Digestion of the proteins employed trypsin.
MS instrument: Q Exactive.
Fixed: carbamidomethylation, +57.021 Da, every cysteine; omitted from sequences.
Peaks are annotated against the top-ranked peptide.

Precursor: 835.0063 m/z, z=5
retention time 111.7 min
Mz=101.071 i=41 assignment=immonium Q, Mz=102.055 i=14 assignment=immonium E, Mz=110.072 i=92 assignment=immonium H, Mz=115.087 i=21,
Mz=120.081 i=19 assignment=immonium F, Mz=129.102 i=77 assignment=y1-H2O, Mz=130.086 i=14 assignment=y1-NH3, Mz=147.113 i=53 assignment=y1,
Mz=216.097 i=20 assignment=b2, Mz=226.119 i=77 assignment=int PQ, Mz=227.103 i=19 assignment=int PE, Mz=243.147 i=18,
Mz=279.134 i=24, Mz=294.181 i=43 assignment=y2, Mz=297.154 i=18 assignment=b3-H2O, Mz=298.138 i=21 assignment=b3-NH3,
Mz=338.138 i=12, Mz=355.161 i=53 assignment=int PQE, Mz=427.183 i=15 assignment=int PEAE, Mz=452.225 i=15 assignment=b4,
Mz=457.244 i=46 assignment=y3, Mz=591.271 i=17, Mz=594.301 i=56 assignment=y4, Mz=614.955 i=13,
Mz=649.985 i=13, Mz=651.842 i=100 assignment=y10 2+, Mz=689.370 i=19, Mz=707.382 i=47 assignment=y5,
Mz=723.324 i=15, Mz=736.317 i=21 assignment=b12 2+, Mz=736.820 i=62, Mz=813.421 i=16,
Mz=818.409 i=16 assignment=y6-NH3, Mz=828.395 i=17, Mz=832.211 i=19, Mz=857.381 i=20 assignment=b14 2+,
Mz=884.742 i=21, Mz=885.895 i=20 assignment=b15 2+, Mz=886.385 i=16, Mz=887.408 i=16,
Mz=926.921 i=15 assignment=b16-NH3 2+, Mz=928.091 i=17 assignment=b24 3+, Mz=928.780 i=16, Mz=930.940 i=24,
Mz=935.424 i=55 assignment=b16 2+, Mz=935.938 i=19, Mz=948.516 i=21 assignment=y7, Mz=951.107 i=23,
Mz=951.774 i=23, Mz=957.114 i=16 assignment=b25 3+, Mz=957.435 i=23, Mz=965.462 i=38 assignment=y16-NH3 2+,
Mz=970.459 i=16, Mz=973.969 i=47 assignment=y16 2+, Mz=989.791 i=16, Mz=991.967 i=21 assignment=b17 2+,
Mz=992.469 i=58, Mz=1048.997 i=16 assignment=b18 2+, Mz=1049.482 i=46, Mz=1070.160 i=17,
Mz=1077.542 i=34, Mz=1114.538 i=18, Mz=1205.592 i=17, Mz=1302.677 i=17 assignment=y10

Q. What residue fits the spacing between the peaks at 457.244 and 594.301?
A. That is a gap of 137.057, so it matches histidine (H) (residue mass 137.059).

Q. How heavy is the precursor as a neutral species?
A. 4169.995 Da [(m/z − 1.00728) × 5].

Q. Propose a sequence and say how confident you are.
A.
1. NTVHDQEHIMEHLEGVINKPEAEMSPQELQLHYFK	0.99

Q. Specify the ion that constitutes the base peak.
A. At m/z 651.842 the ion is y10 2+, which denotes the last 10 residues (PQELQLHYFK), charge 2+.

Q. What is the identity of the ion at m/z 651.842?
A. m/z 651.842 is identified as y10 2+, representing the last 10 residues (PQELQLHYFK), charge 2+.